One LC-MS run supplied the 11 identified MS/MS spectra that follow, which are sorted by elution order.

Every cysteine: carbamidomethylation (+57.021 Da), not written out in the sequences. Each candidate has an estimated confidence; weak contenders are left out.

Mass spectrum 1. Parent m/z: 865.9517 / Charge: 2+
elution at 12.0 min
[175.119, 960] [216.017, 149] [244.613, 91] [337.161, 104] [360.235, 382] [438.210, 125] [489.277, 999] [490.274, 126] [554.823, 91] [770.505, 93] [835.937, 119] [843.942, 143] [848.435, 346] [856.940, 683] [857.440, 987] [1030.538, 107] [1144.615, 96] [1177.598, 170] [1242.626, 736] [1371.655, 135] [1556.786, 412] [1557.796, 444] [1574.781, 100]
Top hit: AAGHTVFVTSRDEGKR
P(correct): 90%
Bond coverage: 5 of 15; Protein: Zinc-containing alcohol dehydrogenase (FRAAL5983, Q0RD65); Order not shown by the fragments: A1-H4, V6-D12, G14-K15
Labelled peaks: [(489.277, "y4"), (857.440, "precursor-NH3++"), (175.119, "y1"), (1242.626, "b12"), (856.940, "precursor-H2O++"), (1557.796, "b15 M+1"), (1556.786, "b15"), (360.235, "y3"), (1177.598, "y10-NH3"), (1371.655, "b13"), (438.210, "b5"), (1030.538, "y9-NH3"), (337.161, "b4")]

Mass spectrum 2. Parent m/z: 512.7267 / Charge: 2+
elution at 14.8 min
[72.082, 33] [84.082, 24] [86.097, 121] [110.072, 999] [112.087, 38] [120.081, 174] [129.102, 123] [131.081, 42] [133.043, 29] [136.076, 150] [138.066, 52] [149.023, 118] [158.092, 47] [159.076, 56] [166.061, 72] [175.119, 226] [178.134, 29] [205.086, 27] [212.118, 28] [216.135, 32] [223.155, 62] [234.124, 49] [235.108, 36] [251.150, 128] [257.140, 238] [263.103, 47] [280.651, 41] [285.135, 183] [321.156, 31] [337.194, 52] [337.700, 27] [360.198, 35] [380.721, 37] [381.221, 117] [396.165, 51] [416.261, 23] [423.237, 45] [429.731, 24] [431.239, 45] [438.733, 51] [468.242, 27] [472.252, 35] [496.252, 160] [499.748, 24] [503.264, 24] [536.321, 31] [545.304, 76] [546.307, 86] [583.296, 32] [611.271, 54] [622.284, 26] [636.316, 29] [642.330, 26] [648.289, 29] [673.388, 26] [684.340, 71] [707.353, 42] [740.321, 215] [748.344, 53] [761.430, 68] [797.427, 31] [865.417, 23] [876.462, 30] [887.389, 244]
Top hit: HFEDSAYR
P(correct): 99%
Bond coverage: 4 of 7; Protein: Aminoglycoside phosphotransferase domain-containing protein (FRAAL4141, Q0RI88); Order not shown by the fragments: E3-D4, S5-Y7
Labelled peaks: [(110.072, "imm(H)"), (887.389, "y7"), (257.140, "a2"), (175.119, "y1"), (740.321, "y6"), (285.135, "b2"), (120.081, "imm(F)"), (496.252, "y4"), (136.076, "imm(Y)"), (159.076, "SA internal"), (396.165, "b3-H2O"), (158.092, "y1-NH3"), (131.081, "SA-CO internal"), (112.087, "imm(R-NH3)"), (235.108, "AY internal"), (321.156, "y2-NH3")]

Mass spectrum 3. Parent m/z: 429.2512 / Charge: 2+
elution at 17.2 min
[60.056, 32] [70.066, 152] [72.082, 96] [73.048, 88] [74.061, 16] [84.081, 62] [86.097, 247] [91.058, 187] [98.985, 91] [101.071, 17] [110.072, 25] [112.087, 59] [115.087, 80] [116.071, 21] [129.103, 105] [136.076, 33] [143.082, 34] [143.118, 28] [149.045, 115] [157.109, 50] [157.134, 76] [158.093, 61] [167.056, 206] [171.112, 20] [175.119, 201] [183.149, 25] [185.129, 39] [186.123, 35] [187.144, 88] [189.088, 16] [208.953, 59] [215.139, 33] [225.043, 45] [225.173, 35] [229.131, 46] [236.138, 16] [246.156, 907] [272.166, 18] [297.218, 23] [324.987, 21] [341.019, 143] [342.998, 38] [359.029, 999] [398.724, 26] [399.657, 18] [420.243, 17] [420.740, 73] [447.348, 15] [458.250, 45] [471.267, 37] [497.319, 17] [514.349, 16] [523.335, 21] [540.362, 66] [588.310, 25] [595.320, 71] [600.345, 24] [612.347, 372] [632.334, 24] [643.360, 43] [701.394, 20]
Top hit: RLGLGDAR
P(correct): 99%
Bond coverage: 5 of 7; Protein: Glycosyl transferase (FRAAL1253, Q0RRA6); Order not shown by the fragments: G3-G5
Labelled peaks: [(246.156, "y2"), (612.347, "b6"), (86.097, "imm(L/I)"), (175.119, "y1"), (420.740, "precursor-NH3++"), (595.320, "b6-NH3"), (158.093, "y1-NH3"), (112.087, "imm(R-NH3)"), (157.109, "y1-H2O"), (229.131, "y2-NH3"), (588.310, "y6"), (701.394, "y7"), (497.319, "b5"), (420.243, "precursor-H2O++")]

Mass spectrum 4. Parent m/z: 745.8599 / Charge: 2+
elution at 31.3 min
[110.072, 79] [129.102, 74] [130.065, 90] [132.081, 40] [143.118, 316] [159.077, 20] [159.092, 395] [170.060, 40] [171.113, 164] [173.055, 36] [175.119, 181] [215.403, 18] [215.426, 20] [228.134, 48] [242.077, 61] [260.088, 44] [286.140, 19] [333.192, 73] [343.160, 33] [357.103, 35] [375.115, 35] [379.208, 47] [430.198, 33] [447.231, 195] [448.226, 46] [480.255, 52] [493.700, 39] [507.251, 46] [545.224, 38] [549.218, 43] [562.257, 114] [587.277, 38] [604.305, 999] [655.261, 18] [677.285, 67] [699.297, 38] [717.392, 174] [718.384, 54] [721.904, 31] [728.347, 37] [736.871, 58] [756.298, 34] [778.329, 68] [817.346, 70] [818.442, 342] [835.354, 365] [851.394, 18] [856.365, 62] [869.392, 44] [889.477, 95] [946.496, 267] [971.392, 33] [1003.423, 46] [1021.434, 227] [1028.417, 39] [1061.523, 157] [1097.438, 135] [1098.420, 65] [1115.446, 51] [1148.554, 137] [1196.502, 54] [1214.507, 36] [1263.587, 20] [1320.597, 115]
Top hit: GIGDSDGATLPGSSTR
P(correct): 99%
Bond coverage: 11 of 15; Protein: Uncharacterized protein (FRAAL4190, Q0RI40); Order not shown by the fragments: G1-I2, G12-T15
Labelled peaks: [(604.305, "y6"), (818.442, "y8"), (143.118, "a2"), (946.496, "y10"), (175.119, "y1"), (717.392, "y7"), (171.113, "b2"), (1061.523, "y11"), (1148.554, "y12"), (1320.597, "y14"), (889.477, "y9"), (242.077, "GDS-H2O internal"), (228.134, "b3"), (507.251, "y5"), (260.088, "GDS internal"), (869.392, "b10-H2O"), (545.224, "b6"), (587.277, "y6-NH3"), (173.055, "GD internal"), (375.115, "GDSD internal"), (430.198, "b5"), (343.160, "b4"), (1263.587, "y13"), (286.140, "IGD internal"), (655.261, "b8-H2O")]

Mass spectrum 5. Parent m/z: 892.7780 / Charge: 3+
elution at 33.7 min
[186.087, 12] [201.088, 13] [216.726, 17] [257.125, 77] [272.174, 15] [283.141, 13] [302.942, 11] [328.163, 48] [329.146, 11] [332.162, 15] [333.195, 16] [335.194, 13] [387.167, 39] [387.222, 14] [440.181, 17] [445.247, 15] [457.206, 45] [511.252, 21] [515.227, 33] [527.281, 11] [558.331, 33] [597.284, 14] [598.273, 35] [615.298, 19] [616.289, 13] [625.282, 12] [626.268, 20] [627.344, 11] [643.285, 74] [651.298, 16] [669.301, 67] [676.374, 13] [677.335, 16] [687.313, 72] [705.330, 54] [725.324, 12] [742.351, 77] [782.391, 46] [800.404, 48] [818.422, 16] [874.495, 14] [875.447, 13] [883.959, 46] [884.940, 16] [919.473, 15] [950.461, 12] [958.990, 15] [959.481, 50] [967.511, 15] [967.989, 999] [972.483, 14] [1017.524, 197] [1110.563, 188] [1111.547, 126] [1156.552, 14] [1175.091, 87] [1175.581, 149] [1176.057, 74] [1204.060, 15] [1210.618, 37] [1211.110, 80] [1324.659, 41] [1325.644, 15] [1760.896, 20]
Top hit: AGQAEWVPAGAASRPAPSPSAPAGTTDR
P(correct): 90%
Bond coverage: 10 of 27; Protein: Cobalamin biosynthesis protein COBIJ (cobI, Q0RNA7); Order not shown by the fragments: A1-Q3, G10-R14, P15-A16, P17-S18, P19-R28
Labelled peaks: [(967.989, "y21++"), (1017.524, "y22++"), (1110.563, "y23++"), (1175.091, "y24++"), (1211.110, "y25++ M+1"), (257.125, "b3"), (742.351, "b7"), (643.285, "b6"), (959.481, "y21-NH3++"), (800.404, "b17-H2O++"), (328.163, "b4"), (883.959, "y19++"), (457.206, "b5"), (1324.659, "y14"), (387.167, "AEW internal"), (1210.618, "y25++"), (515.227, "QAEW internal"), (626.268, "b6-NH3"), (440.181, "b5-NH3"), (958.990, "y21-H2O++"), (919.473, "y20++"), (972.483, "y10"), (1156.552, "y12"), (201.088, "AE internal"), (186.087, "GQ internal"), (625.282, "b6-H2O"), (725.324, "b7-NH3"), (329.146, "QAE internal")]

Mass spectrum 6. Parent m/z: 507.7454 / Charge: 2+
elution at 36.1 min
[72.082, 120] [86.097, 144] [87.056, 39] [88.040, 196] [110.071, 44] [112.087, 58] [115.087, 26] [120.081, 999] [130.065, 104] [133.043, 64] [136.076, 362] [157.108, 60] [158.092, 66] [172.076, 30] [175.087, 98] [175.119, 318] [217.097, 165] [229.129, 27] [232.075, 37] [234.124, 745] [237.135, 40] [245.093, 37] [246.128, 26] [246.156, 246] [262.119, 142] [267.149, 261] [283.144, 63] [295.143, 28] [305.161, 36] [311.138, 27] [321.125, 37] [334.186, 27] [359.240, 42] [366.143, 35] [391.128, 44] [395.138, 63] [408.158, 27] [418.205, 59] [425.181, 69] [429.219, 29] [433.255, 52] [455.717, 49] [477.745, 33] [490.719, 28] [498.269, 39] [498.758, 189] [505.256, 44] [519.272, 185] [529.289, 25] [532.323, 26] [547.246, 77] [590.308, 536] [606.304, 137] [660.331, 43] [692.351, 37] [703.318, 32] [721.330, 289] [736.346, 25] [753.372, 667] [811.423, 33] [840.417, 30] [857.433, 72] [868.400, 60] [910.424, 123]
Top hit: NFYACIAR
P(correct): 99%
Bond coverage: 6 of 7; Protein: S-adenosylmethionine transferase (FRAAL0300, Q0RTX0); Order not shown by the fragments: N1-F2
Labelled peaks: [(120.081, "imm(F)"), (234.124, "a2"), (753.372, "y6"), (590.308, "y5"), (136.076, "imm(Y)"), (175.119, "y1"), (246.156, "y2"), (519.272, "y4"), (86.097, "imm(L/I)"), (262.119, "b2"), (425.181, "b3"), (158.092, "y1-NH3"), (133.043, "imm(C(cam))"), (395.138, "YAC internal"), (283.144, "FY-CO internal"), (157.108, "y1-H2O"), (112.087, "imm(R-NH3)"), (359.240, "y3"), (87.056, "a1"), (232.075, "AC internal"), (245.093, "b2-NH3"), (229.129, "y2-NH3"), (408.158, "b3-NH3"), (311.138, "FY internal"), (736.346, "y6-NH3")]
Looks chimeric with: FFDTAMQR (2+), giving b2 295.143, y4 505.256, y5 606.304, y6 721.330, y7 868.400

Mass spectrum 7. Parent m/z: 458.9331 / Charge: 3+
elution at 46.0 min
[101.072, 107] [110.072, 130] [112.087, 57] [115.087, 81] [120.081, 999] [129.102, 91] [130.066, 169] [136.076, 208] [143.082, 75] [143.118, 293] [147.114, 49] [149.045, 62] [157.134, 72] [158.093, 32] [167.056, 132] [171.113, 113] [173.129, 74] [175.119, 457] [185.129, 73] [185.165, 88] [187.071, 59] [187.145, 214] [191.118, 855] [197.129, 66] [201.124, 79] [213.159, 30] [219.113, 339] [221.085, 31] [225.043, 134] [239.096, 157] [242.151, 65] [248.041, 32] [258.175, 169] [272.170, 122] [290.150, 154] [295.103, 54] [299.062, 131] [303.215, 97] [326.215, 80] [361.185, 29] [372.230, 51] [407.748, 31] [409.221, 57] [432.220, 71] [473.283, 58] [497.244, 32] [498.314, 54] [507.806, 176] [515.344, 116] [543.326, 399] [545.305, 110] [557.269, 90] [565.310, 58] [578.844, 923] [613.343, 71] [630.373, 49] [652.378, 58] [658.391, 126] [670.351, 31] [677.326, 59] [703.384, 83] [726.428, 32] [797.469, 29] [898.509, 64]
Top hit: AFAAVTALDLARR
P(correct): 99%
Bond coverage: 9 of 12; Protein: CinA-like protein (FRAAL5732, Q0RDV2); Order not shown by the fragments: V5-T6, L10-R12
Labelled peaks: [(120.081, "imm(F)"), (578.844, "y11++"), (191.118, "a2"), (175.119, "y1"), (543.326, "y10++"), (219.113, "b2"), (143.118, "AV-CO internal"), (507.806, "y9++"), (258.175, "y4++"), (290.150, "b3"), (515.344, "y4"), (171.113, "AV internal"), (115.087, "AA-CO internal"), (201.124, "VT internal"), (143.082, "AA internal"), (173.129, "VT-CO internal"), (185.129, "AL internal"), (157.134, "AL-CO internal"), (613.343, "y5-NH3"), (242.151, "AAV internal"), (898.509, "y8-NH3"), (652.378, "y12++"), (112.087, "imm(R-NH3)"), (498.314, "y4-NH3"), (372.230, "y6++"), (630.373, "y5"), (158.093, "y1-NH3"), (726.428, "y6-NH3"), (407.748, "y7++"), (797.469, "y7-NH3"), (361.185, "b4")]

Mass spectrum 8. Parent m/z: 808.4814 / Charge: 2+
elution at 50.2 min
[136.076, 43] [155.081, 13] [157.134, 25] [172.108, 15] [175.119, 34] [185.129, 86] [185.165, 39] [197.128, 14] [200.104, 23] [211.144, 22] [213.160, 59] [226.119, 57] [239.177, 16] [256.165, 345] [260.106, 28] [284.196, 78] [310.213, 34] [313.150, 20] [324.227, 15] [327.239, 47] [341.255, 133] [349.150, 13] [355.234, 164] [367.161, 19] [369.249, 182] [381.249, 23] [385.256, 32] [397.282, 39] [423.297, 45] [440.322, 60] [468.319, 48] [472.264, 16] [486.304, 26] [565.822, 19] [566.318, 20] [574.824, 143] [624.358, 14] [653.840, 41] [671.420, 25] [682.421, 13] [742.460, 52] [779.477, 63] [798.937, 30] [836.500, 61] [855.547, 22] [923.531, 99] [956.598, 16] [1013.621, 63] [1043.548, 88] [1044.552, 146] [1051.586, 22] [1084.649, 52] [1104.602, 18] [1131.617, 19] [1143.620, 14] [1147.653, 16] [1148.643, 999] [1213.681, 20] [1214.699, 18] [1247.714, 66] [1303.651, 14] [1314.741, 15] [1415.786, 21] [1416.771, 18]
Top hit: LAALVPQSGPPVTPLR
P(correct): 99%
Bond coverage: 12 of 15; Protein: Uncharacterized protein (FRAAL2211, Q0RNM6); Order not shown by the fragments: L1-A2, P11-V12, P14-L15
Labelled peaks: [(1148.643, "y11"), (256.165, "b3"), (369.249, "b4"), (355.234, "AALV internal"), (574.824, "y11++"), (341.255, "a4"), (923.531, "y9"), (185.129, "b2"), (284.196, "ALV internal"), (1247.714, "y12"), (779.477, "y7"), (836.500, "y8"), (440.322, "a5"), (213.160, "LV internal"), (226.119, "PQ internal"), (468.319, "b5"), (185.165, "LV-CO internal"), (310.213, "LVP internal"), (175.119, "y1"), (385.256, "y3"), (486.304, "y4"), (157.134, "a2"), (381.249, "ALVP internal"), (211.144, "PL internal"), (1051.586, "y10"), (313.150, "PQS internal"), (566.318, "y11-NH3++"), (565.822, "y11-H2O++"), (1131.617, "y11-NH3"), (624.358, "y12++"), (197.128, "VP internal"), (682.421, "y6"), (155.081, "GP internal")]
Looks chimeric with: QATTEAGTIAGLNVLR (2+), giving b2 200.104, y6 671.420, y7 742.460, y8 855.547, y11 1084.649, y13 1314.741, y14 1415.786

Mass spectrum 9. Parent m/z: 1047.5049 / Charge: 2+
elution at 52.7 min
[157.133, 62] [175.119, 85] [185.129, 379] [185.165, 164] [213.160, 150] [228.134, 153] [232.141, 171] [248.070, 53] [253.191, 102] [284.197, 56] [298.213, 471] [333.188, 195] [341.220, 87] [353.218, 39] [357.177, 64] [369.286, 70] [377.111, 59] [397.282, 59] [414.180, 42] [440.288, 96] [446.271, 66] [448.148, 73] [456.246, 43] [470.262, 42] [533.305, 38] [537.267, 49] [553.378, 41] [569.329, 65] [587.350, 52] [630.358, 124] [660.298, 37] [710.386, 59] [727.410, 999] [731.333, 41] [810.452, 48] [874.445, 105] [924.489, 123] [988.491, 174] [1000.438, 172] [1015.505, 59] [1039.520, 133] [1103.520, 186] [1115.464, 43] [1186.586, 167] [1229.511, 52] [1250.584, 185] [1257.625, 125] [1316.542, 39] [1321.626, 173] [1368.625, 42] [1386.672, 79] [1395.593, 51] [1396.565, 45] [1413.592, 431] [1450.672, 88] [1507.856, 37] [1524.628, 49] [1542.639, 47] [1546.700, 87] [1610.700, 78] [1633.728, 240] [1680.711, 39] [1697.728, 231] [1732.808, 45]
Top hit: IALVSCEAFDNM[+15.9949]PPSLTGR
P(correct): 99%
Bond coverage: 17 of 18; Protein: Oxidoreductase (FRAAL2452, Q0RMZ5); Order not shown by the fragments: I1-A2
Labelled peaks: [(727.410, "y7"), (298.213, "b3"), (185.129, "b2"), (1633.728, "y15-CH4SO"), (1697.728, "y15"), (333.188, "y3"), (1103.520, "y10"), (1250.584, "y11"), (988.491, "y9"), (1321.626, "y12"), (232.141, "y2"), (1186.586, "y11-CH4SO"), (185.165, "LV-CO internal"), (213.160, "LV internal"), (1039.520, "y10-CH4SO"), (1257.625, "y12-CH4SO"), (630.358, "y6"), (924.489, "y9-CH4SO"), (874.445, "y8"), (1450.672, "y13"), (1546.700, "y14-CH4SO"), (175.119, "y1"), (1386.672, "y13-CH4SO"), (1610.700, "y14"), (448.148, "SCEA internal"), (369.286, "a4"), (446.271, "y4"), (157.133, "a2"), (710.386, "y7-NH3"), (1015.505, "precursor-CH4SO++"), (377.111, "SCE internal"), (397.282, "b4"), (284.197, "ALV internal"), (248.070, "SC internal"), (810.452, "y8-CH4SO"), (1732.808, "y16-CH4SO"), (456.246, "PSLTG internal"), (1680.711, "y15-NH3"), (533.305, "y5")]

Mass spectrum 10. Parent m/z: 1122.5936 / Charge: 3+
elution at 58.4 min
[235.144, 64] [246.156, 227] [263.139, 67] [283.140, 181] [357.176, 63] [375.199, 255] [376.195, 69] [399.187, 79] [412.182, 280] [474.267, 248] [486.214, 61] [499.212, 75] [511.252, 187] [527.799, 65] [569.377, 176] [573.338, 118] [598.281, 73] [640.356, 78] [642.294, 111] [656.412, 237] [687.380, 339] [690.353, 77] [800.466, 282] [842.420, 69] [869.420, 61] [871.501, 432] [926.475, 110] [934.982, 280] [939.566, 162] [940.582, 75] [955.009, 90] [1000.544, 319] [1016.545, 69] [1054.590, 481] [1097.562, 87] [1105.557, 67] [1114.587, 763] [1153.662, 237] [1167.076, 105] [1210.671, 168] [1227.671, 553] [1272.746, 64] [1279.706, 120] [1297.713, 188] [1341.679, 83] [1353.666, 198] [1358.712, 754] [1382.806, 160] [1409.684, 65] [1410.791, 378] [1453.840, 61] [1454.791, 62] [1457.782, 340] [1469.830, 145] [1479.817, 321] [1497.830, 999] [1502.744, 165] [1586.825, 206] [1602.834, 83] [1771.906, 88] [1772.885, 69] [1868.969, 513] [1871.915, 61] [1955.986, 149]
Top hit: LRVTVSPSVDVGSLSPGQEVMLNEALNVVEAR
P(correct): 99%
Bond coverage: 23 of 31; Protein: Proteasome-associated ATPase (arc, Q0RLU1); Order not shown by the fragments: L1-V5, P7-V9, G17-Q18, A31-R32
Labelled peaks: [(1497.830, "b15"), (1114.587, "y10"), (1358.712, "y12"), (1227.671, "y11"), (1868.969, "y17"), (1054.590, "b10"), (871.501, "y8"), (1410.791, "b14"), (1457.782, "y13"), (687.380, "y6"), (1479.817, "b15-H2O"), (1000.544, "y9"), (800.466, "y7"), (412.182, "PGQE internal"), (934.982, "y17++"), (375.199, "y3"), (474.267, "y4"), (656.412, "b6"), (1153.662, "b11"), (246.156, "y2"), (1586.825, "y14"), (1297.713, "b13"), (511.252, "PGQEV internal"), (283.140, "PGQ internal"), (569.377, "b5"), (1210.671, "b12"), (939.566, "b9"), (1382.806, "a14"), (1955.986, "y18"), (1469.830, "a15"), (1279.706, "b13-H2O"), (573.338, "y5"), (642.294, "PGQEVM internal"), (926.475, "y17-NH3++"), (955.009, "b19++"), (1771.906, "y16"), (1097.562, "y10-NH3"), (1341.679, "y12-NH3"), (399.187, "PSVD internal"), (640.356, "b13-H2O++"), (527.799, "b10++"), (357.176, "QEV internal")]

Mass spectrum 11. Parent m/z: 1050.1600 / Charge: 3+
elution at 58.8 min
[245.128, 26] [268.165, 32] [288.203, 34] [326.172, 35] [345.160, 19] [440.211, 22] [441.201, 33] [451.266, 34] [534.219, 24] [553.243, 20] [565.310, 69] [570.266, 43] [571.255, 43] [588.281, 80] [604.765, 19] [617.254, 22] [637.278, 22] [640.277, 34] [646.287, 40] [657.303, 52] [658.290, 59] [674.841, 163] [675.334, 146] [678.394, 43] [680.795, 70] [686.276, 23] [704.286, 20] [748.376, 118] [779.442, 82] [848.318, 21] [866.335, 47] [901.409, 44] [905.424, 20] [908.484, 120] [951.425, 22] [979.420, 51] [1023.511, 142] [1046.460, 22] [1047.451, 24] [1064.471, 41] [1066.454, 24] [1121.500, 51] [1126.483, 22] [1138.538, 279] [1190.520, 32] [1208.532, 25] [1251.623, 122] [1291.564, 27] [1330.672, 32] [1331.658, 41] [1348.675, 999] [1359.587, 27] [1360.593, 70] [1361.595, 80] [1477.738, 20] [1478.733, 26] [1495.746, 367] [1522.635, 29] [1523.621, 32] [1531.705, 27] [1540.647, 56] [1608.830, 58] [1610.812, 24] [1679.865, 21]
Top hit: ATIGNMSPEYGSTCAIFPIDDETLNYLR
P(correct): 99%
Bond coverage: 18 of 27; Protein: Aconitate hydratase A (acnA, Q0RP21); Order not shown by the fragments: A1-M6, S7-E9, T13-C14, L27-R28
Labelled peaks: [(1348.675, "y11"), (1495.746, "y12"), (1138.538, "y9"), (674.841, "y11++"), (1023.511, "y8"), (1251.623, "y10"), (908.484, "y7"), (748.376, "y12++"), (779.442, "y6"), (588.281, "b6"), (565.310, "y4"), (658.290, "b7-NH3"), (1608.830, "y13"), (1540.647, "b15"), (657.303, "b7-H2O"), (1121.500, "b11"), (901.409, "b9"), (678.394, "y5"), (571.255, "b6-NH3"), (570.266, "b6-H2O"), (1064.471, "b10"), (1331.658, "y11-NH3"), (326.172, "PID internal"), (451.266, "y3"), (288.203, "y2"), (441.201, "PIDD internal"), (1190.520, "b12-H2O"), (1523.621, "b15-NH3"), (1330.672, "y11-H2O"), (268.165, "b3-H2O"), (1522.635, "b15-H2O"), (1291.564, "b13-H2O"), (1478.733, "y12-H2O M+1"), (245.128, "FP internal"), (1208.532, "b12"), (1047.451, "b10-NH3"), (534.219, "PEYGS internal"), (1046.460, "b10-H2O"), (440.211, "b5-NH3"), (1679.865, "y14"), (1477.738, "y12-H2O"), (345.160, "CAI internal")]

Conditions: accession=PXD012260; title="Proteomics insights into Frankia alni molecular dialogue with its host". Species: Frankia alni ACN14a. Sample conditions: strain: ACN14a. Digestion protease: trypsin. Acquired on Q Exactive.